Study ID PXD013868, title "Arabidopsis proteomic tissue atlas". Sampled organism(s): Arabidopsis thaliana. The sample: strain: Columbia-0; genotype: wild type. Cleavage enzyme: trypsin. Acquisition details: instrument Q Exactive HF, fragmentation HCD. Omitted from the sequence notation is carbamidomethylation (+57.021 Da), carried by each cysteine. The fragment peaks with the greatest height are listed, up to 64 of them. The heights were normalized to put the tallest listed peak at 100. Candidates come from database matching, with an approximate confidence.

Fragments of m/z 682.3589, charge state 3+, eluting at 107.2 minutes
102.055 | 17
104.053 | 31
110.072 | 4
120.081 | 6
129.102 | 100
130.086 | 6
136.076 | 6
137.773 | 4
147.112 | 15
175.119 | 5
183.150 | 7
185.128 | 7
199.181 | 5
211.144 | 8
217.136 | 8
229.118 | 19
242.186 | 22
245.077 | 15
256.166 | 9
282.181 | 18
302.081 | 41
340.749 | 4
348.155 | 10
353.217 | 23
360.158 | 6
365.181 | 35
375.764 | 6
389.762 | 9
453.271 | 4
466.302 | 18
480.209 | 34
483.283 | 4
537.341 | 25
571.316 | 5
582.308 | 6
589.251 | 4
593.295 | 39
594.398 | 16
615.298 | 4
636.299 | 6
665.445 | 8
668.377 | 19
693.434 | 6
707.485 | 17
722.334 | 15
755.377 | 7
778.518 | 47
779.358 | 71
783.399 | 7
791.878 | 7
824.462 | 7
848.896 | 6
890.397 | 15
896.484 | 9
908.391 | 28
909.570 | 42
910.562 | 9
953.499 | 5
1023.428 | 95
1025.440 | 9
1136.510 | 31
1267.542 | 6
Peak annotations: 129.102: y(1)-H2O, 1023.428: y(8), 779.358: y(6), 778.518: b(8), 909.570: b(9), 593.295: y(4), 365.181: y(2), 480.209: y(3), 1136.510: y(9), 104.053: immonium M, 908.391: y(7), 537.341: int(PLAALA), 353.217: int(PLAA), 242.186: b(2), 229.118: int(ID), 282.181: int(PLA), 466.302: int(PLAAL), 102.055: immonium E, 707.485: b(7), 594.398: b(6), 147.112: y(1), 722.334: y(5), 890.397: y(7)-H2O, 245.077: int(DE), 348.155: y(2)-NH3, 389.762: b(8)++, 256.166: int(LAA), 211.144: int(PL), 185.128: int(LA), 183.150: int(PL-CO), 1267.542: y(10), 360.158: int(MID), 130.086: y(1)-NH3
Interpretation: IKPLAALAMIDEGELDW[+31.9898]K
Conf.: 90%
Modifications: dioxidation on W17
Mass error: -0.1 ppm
Backbone bonds with an ion: 13 of 17
Observed mass: 2044.055 Da
Order not shown by the fragments: I1-K2, P3-A6